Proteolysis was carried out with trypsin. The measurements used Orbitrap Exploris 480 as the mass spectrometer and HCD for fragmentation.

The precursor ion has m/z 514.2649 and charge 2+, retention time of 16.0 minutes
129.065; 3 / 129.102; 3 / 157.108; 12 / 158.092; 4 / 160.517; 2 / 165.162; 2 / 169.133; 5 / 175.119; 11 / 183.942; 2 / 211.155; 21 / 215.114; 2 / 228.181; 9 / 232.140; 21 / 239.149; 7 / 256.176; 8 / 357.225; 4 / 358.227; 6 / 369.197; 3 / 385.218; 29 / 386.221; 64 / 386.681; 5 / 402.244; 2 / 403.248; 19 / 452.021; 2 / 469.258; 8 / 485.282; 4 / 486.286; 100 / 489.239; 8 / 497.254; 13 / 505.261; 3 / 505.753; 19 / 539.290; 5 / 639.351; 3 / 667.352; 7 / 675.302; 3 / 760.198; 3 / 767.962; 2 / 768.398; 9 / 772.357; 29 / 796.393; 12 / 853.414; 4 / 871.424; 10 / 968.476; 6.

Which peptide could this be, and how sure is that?
- RVPGEGAEGR | 99%

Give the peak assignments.
157.11	y1-H2O
158.09	y1-NH3
175.12	y1
215.11	y2-NH3
228.18	a2
232.14	y2
239.15	b2-NH3
256.18	b2
386.68	y8^2
489.24	y5
505.26	parent-H2O^2
505.75	parent-NH3^2
539.29	b5
639.35	a7
667.35	b7
675.30	y7
768.40	a8
772.36	y8
796.39	b8
853.41	b9
871.42	y9

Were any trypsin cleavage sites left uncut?
Missed cleavage count: 1; located after R1.

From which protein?
VASt domain-containing protein (AXG93_223s1190, A0A176W6D9), residues 24 to 33.

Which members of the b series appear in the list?
b2, b5, b7, b8 and b9.

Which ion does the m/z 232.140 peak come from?
m/z 232.140 is assigned as y2, that is, the last 2 residues (GR), charge 1+.